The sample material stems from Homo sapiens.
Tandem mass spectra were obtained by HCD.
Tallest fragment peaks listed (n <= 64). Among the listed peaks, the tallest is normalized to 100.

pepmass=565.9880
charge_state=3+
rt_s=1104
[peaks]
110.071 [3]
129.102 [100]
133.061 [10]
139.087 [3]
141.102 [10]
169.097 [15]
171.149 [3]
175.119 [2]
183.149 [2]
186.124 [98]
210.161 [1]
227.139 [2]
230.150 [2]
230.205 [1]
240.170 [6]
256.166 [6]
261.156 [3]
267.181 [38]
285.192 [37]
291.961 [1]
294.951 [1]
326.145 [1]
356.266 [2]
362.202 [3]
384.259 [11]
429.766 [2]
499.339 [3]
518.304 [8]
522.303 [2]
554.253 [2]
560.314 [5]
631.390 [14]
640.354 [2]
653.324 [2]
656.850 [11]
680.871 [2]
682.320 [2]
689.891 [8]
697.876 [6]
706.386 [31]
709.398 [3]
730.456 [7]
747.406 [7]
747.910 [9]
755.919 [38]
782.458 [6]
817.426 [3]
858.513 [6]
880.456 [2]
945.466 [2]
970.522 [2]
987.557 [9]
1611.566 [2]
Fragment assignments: 110.071 = immonium H; 133.061 = y_1; 169.097 = b_2-NH3; 186.124 = b_2; 230.150 = internal TK; 261.156 = y_2; 267.181 = b_3-H2O; 285.192 = b_3; 326.145 = internal STH; 356.266 = a_4; 362.202 = y_3; 384.259 = b_4; 429.766 = y_7^2; 518.304 = y_4; 560.314 = parent-NH3^3; 631.390 = y_5; 656.850 = y_11^2; 697.876 = y_12-NH3^2; 706.386 = y_12^2; 709.398 = b_7; 730.456 = y_6; 747.406 = y_13-NH3^2; 747.910 = y_13-NH3^2+i; 755.919 = y_13^2; 782.458 = b_14^2; 858.513 = y_7; 970.522 = y_8-NH3; 987.557 = y_8
Rank 1: GKVVSTHEQVLRTKN 99%
Mods: none | Theoretical neutral mass: 1694.9428 Da | Precursor error: -0.4 ppm | Intensity explained: 69% | Backbone bonds with an ion: 11 of 14 | Observed mass: 1694.942 Da | Residues the ladder does not order: G1-K2, S5-H7